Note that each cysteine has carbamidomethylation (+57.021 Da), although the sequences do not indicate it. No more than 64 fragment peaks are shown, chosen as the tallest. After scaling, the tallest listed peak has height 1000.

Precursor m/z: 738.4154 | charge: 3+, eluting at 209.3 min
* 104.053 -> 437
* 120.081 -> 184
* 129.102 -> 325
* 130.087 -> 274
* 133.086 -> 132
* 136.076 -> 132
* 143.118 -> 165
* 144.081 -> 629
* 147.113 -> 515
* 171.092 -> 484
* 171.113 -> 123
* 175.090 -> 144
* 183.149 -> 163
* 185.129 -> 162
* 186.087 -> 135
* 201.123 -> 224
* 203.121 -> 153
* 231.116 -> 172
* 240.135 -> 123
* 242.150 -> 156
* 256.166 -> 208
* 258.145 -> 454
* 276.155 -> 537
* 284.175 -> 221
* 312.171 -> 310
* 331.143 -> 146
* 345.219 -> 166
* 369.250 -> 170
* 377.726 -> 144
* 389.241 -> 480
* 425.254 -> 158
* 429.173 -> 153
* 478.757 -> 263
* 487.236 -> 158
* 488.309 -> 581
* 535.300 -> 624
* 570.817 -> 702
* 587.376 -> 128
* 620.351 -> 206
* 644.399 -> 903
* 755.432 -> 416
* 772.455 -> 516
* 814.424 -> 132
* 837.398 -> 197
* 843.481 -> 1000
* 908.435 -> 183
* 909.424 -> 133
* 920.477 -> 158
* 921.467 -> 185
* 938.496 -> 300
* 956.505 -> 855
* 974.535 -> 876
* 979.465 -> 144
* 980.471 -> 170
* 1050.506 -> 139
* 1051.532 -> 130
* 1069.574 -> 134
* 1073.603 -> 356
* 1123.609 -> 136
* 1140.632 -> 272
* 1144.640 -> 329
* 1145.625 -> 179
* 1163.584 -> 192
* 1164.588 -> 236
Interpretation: LSTIQNADIIAVMAQGVVIEK
Posterior probability: 0.99
Other possibilities: -
Calculated mass: 2212.2137 Da | Mass error: +4.8 ppm | Intensity explained: 57% | From protein: Bile salt export pump (ABCB11, O95342) | Residues: 1277-1297 | Species: Homo sapiens
Marked peaks:
104.053: Imm-M
129.102: y1-H2O
130.087: y1-NH3
143.118: internal-AV-CO
147.113: y1
171.113: internal-AV
185.129: internal-IA
186.087: internal-NA
201.123: b2
203.121: internal-VM-CO
231.116: internal-VM
242.150: internal-IQ
256.166: internal-GVV
258.145: y2-H2O
276.155: y2
331.143: internal-MAQ
369.250: internal-GVVI
377.726: y7-H2O++
389.241: y3
429.173: internal-QNAD
488.309: y4
587.376: y5
644.399: y6
755.432: y7-NH3
772.455: y7
938.496: b9-H2O
956.505: b9
974.535: y9
1073.603: y10
1123.609: b11-NH3
1140.632: b11
1144.640: y11

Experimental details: The sample was prepared from Homo sapiens. Recorded for this sample: method: Q Exactive, LC-MS/MS. Proteolytic enzyme: trypsin. The spectra were recorded with HCD fragmentation.